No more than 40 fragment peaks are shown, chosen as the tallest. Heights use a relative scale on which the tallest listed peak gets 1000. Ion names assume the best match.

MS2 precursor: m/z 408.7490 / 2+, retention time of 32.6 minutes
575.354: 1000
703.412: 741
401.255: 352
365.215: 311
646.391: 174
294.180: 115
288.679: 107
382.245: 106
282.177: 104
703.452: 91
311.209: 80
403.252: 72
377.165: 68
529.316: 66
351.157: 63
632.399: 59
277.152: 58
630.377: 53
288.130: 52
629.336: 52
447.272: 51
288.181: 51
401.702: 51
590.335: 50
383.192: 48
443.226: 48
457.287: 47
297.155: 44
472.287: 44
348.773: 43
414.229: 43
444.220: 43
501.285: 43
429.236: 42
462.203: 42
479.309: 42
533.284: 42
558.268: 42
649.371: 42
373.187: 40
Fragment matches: y5 575.354, y7 703.412, y3 365.215, y6 646.391, y2 294.180, y2-NH3 277.152, y5 2+ 288.181
Best candidate: LGAPLAFK
Posterior probability: 0.99
Could also be: none
Mods: none | Calculated mass: 815.4905 Da | Error: -8.7 ppm | Matched intensity: 53% | Backbone bonds with an ion: 5 of 7 | Taxon: Caulobacter vibrioides | Measured neutral mass: 815.483 Da | Termini: one end was not made by the enzyme

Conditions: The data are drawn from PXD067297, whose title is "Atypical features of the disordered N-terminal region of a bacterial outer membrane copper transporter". The sample comes from Caulobacter vibrioides NA1000. Conditions of this sample: strain: NA1000; medium: PYE. Digestion of the proteins employed trypsin. The instrument in this experiment was timsTOF Pro.